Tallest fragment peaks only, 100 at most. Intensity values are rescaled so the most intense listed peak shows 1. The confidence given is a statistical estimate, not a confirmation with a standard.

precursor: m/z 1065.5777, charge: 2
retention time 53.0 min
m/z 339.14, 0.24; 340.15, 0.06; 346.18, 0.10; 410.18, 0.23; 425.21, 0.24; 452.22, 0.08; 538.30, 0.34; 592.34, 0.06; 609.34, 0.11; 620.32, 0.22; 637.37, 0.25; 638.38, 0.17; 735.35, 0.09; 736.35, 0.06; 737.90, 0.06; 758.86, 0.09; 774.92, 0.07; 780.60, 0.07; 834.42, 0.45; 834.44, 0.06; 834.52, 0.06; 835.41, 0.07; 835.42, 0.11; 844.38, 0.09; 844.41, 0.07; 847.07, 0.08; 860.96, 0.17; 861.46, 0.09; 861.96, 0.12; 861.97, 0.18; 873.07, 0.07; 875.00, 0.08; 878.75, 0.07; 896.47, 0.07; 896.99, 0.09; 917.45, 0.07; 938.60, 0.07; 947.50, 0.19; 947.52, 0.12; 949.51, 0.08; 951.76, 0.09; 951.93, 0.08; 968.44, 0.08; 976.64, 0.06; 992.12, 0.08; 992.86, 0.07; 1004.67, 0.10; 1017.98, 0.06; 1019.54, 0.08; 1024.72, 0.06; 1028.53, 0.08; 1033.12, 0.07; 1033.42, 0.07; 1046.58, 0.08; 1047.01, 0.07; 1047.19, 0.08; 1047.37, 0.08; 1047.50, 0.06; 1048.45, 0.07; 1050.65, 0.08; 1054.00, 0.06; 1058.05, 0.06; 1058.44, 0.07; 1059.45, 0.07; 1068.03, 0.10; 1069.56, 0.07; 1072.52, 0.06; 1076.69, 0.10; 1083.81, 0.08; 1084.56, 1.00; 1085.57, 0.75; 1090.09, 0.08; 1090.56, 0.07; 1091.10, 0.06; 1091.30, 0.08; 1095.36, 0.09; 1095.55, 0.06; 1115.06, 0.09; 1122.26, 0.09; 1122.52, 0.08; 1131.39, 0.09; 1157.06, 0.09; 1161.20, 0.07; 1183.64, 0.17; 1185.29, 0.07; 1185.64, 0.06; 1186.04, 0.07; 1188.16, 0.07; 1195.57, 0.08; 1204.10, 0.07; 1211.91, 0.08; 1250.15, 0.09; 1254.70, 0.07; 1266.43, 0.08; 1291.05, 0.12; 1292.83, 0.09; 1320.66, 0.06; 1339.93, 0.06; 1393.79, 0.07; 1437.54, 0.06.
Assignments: y(11) 1084.56 | y(12) 1183.64 | y(17)++ 860.96 | y(18)++ 896.99 | b(4) 339.14 | b(5) 410.18 | b(7) 620.32 | b(8) 735.35 | b(9) 834.42 | b(10) 947.50 | b(11) 1046.58 | b(11)-H2O 1028.53 | b(14)-NH3 1254.70 | y(11) iso1 1085.57
Rank 1: (-17.03)-QGAVAPLDVIVPAGNTGLEPTK, probability 0.90
Elemental formula: C95H156N24O31
Precursor error: +1.9 ppm
Bonds covered: 7 of 21
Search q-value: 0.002
Neutral mass: 2129.141 Da
Stretches of unproven order: Q1-V4, P6-L7, P12-K22

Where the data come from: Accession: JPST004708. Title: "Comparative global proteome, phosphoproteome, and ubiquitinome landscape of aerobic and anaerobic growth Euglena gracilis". Sample from Euglena gracilis. Experimental condition: strain: NIES-48; material: cells; treatment: aerobic; medium: nitrogen-free modified Cramer-Myers medium pH 3.5; extract: K-epsilon-GG ubiquitin remnant peptide enrichment; method: timsTOF HT, 60 min gradient, DDA. Proteins were digested with trypsin. Fragment masses are of low resolution, good to about 0.5 m/z.